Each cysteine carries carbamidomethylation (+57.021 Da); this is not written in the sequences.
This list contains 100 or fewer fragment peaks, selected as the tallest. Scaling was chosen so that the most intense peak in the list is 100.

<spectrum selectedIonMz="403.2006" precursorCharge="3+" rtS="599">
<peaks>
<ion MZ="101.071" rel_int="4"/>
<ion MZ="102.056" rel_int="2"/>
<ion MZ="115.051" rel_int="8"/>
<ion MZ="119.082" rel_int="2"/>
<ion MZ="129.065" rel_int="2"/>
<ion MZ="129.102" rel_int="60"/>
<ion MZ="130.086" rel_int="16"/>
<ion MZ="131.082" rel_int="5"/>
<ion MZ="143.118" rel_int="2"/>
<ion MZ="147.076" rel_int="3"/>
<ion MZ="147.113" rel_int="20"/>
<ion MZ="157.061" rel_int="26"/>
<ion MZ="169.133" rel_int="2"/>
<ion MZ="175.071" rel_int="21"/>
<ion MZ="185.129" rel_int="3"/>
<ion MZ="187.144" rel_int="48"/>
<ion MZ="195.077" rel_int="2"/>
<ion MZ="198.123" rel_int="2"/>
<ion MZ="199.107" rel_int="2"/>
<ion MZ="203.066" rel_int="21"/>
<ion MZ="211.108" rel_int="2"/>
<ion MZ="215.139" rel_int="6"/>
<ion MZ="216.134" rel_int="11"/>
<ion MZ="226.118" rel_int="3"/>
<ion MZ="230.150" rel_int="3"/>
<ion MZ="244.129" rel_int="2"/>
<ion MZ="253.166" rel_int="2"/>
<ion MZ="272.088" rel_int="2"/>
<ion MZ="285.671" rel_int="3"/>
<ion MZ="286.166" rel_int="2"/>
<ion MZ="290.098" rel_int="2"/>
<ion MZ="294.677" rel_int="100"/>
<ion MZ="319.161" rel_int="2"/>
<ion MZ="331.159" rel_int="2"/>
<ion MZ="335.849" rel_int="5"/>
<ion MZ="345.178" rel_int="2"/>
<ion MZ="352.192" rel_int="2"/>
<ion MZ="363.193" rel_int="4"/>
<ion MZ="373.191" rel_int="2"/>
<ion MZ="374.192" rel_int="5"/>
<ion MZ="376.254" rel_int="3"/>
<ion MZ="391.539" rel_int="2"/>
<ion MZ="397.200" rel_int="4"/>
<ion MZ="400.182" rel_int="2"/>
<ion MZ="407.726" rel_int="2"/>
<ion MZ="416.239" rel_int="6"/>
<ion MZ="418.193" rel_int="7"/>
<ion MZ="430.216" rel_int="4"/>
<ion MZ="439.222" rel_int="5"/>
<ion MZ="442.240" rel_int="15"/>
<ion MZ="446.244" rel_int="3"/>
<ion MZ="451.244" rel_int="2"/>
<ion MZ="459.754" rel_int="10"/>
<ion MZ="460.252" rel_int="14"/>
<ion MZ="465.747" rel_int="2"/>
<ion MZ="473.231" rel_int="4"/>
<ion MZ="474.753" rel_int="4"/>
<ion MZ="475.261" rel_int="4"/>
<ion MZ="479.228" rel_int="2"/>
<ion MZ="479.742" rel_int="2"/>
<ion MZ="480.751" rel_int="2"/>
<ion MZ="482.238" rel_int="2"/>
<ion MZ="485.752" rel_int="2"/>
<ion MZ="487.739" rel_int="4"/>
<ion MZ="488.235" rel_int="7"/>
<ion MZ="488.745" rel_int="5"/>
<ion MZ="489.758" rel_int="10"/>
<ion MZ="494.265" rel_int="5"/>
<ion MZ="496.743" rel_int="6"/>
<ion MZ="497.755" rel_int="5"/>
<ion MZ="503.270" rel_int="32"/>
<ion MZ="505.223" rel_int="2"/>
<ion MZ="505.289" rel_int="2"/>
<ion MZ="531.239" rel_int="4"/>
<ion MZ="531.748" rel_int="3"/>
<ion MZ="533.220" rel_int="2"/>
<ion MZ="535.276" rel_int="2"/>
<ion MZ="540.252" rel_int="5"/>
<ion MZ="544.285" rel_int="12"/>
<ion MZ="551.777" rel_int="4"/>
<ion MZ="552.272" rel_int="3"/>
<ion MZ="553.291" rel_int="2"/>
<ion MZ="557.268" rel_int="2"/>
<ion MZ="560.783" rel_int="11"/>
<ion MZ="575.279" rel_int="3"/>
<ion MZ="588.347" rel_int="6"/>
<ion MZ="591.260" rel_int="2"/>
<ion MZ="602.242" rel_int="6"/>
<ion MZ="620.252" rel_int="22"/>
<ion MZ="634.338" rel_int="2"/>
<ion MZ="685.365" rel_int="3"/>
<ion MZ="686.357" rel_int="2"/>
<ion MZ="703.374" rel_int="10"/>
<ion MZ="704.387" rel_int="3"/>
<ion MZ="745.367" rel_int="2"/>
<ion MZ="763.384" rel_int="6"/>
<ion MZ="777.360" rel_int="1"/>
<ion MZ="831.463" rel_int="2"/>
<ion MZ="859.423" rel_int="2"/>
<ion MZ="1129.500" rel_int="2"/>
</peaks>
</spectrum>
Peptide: SDSSKDIRGDK
Estimated probability: 0.99
Mods: none; Monoisotopic mass: 1206.5840 Da; Precursor mass error: -3.4 ppm; Explained intensity: 61%; Species: Homo sapiens
Peak assignments: y1-H2O 129.10 | y1-NH3 130.09 | y1 147.11 | a2 175.07 | internal SK-H2O 198.12 | b2 203.07 | internal SK 216.13 | y2-H2O 244.13 | b3-H2O 272.09 | y5-H2O++ 285.67 | y5-NH3++ 286.17 | b3 290.10 | y5++ 294.68 | y3 319.16 | internal SKD 331.16 | y9+++ 335.85 | y6++ 352.19 | y10+++ 374.19 | precursor-H2O+++ 397.20 | y7-NH3++ 407.73 | y7++ 416.24 | internal DSSK 418.19 | internal DIRG 442.24 | y8-NH3++ 451.24 | y8++ 459.75 | y4 475.26 | y9-H2O++ 494.27 | y9++ 503.27 | b5 505.22 | y10-H2O++ 551.78 | y10-NH3++ 552.27 | y10++ 560.78 | y5 588.35 | b6-H2O 602.24 | b6 620.25 | y6-H2O 685.37 | y6 703.37 | y7 831.46

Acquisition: Taxonomy: Homo sapiens. Proteolysis was carried out with trypsin. Fragmentation type: HCD.